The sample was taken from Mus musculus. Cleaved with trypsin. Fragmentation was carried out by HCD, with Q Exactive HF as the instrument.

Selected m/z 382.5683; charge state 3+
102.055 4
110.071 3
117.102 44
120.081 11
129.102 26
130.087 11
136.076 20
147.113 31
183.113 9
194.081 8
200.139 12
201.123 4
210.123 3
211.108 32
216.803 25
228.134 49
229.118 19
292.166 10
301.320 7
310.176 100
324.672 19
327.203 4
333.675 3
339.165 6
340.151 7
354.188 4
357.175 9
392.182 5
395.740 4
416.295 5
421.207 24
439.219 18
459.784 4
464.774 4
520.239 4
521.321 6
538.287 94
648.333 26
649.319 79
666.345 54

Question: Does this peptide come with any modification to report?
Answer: No.

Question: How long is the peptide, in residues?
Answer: Residue count: 9.

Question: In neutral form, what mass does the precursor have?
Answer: That works out to 1144.683 Da: (m/z − 1.00728) × 3.

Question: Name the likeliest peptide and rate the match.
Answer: NIRQAFIRK
Estimated probability: 95%

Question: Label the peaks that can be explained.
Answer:
mz,ion
228.134,b2
211.108,b2-NH3
147.113,y1
129.102,y1-H2O
200.139,a2
130.087,y1-NH3
120.081,immonium F
292.166,b5^2+
416.295,y3
459.784,y7^2+
210.123,b2-H2O

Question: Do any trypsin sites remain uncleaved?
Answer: The sequence shows 2: after R3 and R8.

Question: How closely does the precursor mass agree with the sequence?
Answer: +0.1 ppm, based on a calculated m/z of 382.5682.

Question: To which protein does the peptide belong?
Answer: Protein lifeguard 1 (Grina, Q9ESF4), residues 130 to 138.